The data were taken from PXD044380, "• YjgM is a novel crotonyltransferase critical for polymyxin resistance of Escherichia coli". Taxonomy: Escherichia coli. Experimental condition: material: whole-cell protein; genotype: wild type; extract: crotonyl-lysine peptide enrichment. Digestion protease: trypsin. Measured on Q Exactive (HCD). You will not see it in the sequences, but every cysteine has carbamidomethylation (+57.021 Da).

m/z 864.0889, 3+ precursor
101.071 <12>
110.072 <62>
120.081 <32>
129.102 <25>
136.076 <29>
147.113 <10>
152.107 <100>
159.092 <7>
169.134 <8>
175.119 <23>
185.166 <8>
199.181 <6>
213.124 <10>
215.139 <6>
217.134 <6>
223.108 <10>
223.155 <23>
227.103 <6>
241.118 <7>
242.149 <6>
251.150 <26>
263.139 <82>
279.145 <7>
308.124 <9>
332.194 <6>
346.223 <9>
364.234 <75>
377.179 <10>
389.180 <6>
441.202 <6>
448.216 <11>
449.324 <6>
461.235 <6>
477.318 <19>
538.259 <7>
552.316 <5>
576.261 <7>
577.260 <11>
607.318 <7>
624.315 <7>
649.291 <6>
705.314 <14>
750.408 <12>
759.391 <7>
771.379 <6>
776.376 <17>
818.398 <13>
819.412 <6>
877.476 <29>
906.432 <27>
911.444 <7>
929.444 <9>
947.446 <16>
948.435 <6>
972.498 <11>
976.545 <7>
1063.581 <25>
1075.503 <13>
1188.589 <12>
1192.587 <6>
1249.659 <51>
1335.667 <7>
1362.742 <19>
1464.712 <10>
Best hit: SYGVGNAPQNK[Crotonyl]AFLQELQEASDR
Posterior probability: 99%
Modified residues: crotonylation on K11 | Molecular formula: C112H172N32O39 | Calculated monoisotopic mass: 2589.2459 Da | Precursor error: -0.4 ppm | Matched intensity: 24% | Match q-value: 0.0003 | Organism: Escherichia coli | Precursor neutral mass: 2589.245 Da | Order taken from the database: S1-G3, V4-A7, P8-A12, S21-D22
Identified fragments: F immonium 120.081; Y immonium 136.076; y1 175.119; y8 947.446; y6 705.314; y9 1075.503; y7 818.398; Q immonium 101.071; y10 1188.589; y4 448.216; y5 577.260; y3 377.179; a2 223.108; y8-H2O 929.444; b3 308.124; PQNK[Crotonyl]A internal 607.318; y9++ 538.259; y11 1335.667; b4-H2O 389.180; b7 649.291
Further peaks fit a co-eluting peptide: LIHIWSVPVEYLTR/2 at m/z 863.49, with b3 364.234; b4 477.318; y4 552.316; y7 877.476; y8 976.545; y9 1063.581; y10 1249.659; y11 1362.742